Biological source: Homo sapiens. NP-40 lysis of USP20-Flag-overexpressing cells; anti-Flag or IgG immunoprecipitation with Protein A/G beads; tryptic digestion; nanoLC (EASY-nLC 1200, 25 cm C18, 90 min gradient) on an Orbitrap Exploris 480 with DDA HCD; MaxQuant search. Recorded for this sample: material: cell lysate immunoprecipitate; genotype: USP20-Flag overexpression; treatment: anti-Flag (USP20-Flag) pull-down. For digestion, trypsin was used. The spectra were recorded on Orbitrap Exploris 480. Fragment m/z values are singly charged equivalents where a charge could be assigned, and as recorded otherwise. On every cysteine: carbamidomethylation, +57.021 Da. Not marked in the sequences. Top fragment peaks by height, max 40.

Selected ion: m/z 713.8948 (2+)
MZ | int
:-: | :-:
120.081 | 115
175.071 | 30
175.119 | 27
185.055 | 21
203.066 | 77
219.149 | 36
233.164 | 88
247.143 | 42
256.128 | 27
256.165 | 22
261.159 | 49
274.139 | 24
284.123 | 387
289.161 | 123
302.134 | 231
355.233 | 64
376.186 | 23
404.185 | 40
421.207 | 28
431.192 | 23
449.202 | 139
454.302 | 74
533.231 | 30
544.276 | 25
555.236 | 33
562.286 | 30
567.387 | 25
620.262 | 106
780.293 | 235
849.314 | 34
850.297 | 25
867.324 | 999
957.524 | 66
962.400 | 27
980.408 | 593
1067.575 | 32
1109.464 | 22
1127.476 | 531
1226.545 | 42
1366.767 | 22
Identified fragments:
957.524	y9
1067.575	y10-H2O
Best match: IVEQPTVSVTEPK
Reliability: 60%
Not ruled out: something else - 40%